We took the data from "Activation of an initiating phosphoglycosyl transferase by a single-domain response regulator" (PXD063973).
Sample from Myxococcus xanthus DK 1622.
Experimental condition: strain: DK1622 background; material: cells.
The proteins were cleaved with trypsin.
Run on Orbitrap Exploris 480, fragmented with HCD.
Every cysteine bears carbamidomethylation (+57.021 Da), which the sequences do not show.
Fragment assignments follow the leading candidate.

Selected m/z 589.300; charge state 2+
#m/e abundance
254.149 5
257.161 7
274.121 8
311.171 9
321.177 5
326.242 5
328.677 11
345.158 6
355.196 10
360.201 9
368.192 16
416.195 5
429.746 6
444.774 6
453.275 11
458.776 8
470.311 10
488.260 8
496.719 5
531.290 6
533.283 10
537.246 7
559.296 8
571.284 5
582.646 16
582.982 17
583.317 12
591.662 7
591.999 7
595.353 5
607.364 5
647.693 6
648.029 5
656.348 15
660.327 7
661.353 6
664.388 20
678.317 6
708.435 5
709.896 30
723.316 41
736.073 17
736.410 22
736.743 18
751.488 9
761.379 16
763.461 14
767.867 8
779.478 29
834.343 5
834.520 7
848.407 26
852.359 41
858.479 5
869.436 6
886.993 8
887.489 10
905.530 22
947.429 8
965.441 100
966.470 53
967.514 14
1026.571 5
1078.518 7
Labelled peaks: 321.177 y3 | 326.242 b3 | 537.246 y5 | 723.316 y7 | 834.343 y8-H2O | 852.359 y8 | 947.429 y9-H2O | 965.441 y9 | 1078.518 y10
Candidate sequences: {"VILEGETDSSK": 0.99}
Modifications: none; Explained intensity: 26%; Cleavages seen: 6 of 10; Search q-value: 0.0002; Protein: General secretion pathway protein L (MXAN_2504, Q1D9F0); Position in protein: 473-483; Protein's organism: Myxococcus xanthus; Observed mass: 1176.585 Da